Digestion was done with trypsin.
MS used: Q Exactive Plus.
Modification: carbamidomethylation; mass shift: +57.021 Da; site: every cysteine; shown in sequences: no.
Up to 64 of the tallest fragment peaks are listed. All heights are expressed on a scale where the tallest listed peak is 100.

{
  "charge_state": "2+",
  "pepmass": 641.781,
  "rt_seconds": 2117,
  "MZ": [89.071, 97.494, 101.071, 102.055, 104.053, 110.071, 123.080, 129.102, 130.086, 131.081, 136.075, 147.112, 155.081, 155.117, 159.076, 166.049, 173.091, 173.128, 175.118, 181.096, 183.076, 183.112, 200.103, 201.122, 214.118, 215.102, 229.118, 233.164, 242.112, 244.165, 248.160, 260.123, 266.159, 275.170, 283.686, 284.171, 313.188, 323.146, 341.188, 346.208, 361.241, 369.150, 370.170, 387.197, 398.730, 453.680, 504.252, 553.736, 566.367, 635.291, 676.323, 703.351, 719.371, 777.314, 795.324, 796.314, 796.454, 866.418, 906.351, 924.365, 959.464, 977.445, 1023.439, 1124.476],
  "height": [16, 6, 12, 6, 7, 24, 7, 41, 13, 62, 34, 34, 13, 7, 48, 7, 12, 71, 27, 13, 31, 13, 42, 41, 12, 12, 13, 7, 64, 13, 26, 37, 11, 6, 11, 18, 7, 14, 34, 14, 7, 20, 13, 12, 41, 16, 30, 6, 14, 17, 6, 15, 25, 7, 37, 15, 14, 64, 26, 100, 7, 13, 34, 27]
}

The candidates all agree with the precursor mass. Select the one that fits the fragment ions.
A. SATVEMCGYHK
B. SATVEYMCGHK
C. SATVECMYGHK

C, sequence SATVECMYGHK. Matched b and y ions per candidate: 9 for A, 9 for B and 11 for C.

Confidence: firm, 99%
Peak labels: 102.055 -> E immonium, 104.053 -> M immonium, 110.071 -> H immonium, 129.102 -> y1-H2O, 130.086 -> y1-NH3, 131.081 -> a2, 136.075 -> Y immonium, 147.112 -> y1, 155.081 -> int. AT-H2O, 159.076 -> b2, 173.091 -> int. AT, 173.128 -> int. TV-CO, 183.112 -> int. TV-H2O, 201.122 -> int. TV, 229.118 -> int. VE, 242.112 -> b3-H2O, 260.123 -> b3, 266.159 -> y2-H2O, 284.171 -> y2, 341.188 -> y3, 453.680 -> y7-H2O++, 504.252 -> y4, 553.736 -> y9-H2O++, 635.291 -> y5, 795.324 -> y6, 906.351 -> y7-H2O, 924.365 -> y7, 1023.439 -> y8, 1124.476 -> y9